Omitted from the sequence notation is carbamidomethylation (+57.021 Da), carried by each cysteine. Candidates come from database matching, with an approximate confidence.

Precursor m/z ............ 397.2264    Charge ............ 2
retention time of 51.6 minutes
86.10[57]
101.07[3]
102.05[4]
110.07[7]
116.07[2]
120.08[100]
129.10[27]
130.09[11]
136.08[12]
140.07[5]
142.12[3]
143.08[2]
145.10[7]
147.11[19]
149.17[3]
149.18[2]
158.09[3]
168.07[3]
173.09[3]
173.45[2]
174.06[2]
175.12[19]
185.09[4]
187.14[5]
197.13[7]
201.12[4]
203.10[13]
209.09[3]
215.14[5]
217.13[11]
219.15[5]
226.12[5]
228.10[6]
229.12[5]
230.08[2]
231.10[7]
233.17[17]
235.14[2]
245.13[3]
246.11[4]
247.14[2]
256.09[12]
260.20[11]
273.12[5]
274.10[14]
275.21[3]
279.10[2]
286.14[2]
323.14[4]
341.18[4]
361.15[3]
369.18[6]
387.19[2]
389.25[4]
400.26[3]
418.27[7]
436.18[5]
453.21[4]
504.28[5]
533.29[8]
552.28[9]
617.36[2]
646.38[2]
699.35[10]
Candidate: FIDGTIK (high, 98%)
Modified residues: none; Monoisotopic mass: 792.4382 Da; Precursor error: +0.1 ppm; Share of listed intensity explained: 60%; Cleavages seen: 5 of 6; Observed mass: 792.438 Da; Residues the ladder does not order: G4-T5
Annotated peaks:
86.10[57] "Imm-L/I"
101.07[3] "unassigned"
102.05[4] "unassigned"
110.07[7] "unassigned"
116.07[2] "unassigned"
120.08[100] "Imm-F"
129.10[27] "y1-H2O"
130.09[11] "y1-NH3"
136.08[12] "unassigned"
140.07[5] "unassigned"
142.12[3] "unassigned"
143.08[2] "unassigned"
145.10[7] "unassigned"
147.11[19] "y1"
149.17[3] "unassigned"
149.18[2] "unassigned"
158.09[3] "unassigned"
168.07[3] "unassigned"
173.09[3] "unassigned"
173.45[2] "unassigned"
174.06[2] "unassigned"
175.12[19] "unassigned"
185.09[4] "unassigned"
187.14[5] "int(TI-CO)"
197.13[7] "int(TI-H2O)"
201.12[4] "y4-NH3^2"
203.10[13] "unassigned"
209.09[3] "unassigned"
215.14[5] "int(TI)"
217.13[11] "unassigned"
219.15[5] "unassigned"
226.12[5] "unassigned"
228.10[6] "unassigned"
229.12[5] "int(ID)"
230.08[2] "unassigned"
231.10[7] "unassigned"
233.17[17] "a2"
235.14[2] "unassigned"
245.13[3] "unassigned"
246.11[4] "unassigned"
247.14[2] "unassigned"
256.09[12] "int(DGT-H2O)"
260.20[11] "y2"
273.12[5] "unassigned"
274.10[14] "int(DGT)"
275.21[3] "unassigned"
279.10[2] "unassigned"
286.14[2] "int(IDG)"
323.14[4] "unassigned"
341.18[4] "unassigned"
361.15[3] "unassigned"
369.18[6] "unassigned"
387.19[2] "int(IDGT)"
389.25[4] "unassigned"
400.26[3] "y4-H2O"
418.27[7] "y4"
436.18[5] "unassigned"
453.21[4] "unassigned"
504.28[5] "unassigned"
533.29[8] "y5"
552.28[9] "unassigned"
617.36[2] "unassigned"
646.38[2] "y6"
699.35[10] "unassigned"

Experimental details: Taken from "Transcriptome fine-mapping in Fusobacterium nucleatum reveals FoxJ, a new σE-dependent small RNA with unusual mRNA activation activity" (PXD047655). The sample material stems from Fusobacterium nucleatum subsp. nucleatum ATCC 23726. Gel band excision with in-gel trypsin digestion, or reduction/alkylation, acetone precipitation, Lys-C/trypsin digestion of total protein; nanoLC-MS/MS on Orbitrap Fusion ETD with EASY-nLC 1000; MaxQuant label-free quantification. The sample: strain: ATCC 23726; material: cells; genome: NZ_CP028109.1. The digestion used trypsin. Spectra were acquired by HCD fragmentation; the instrument was Orbitrap Fusion.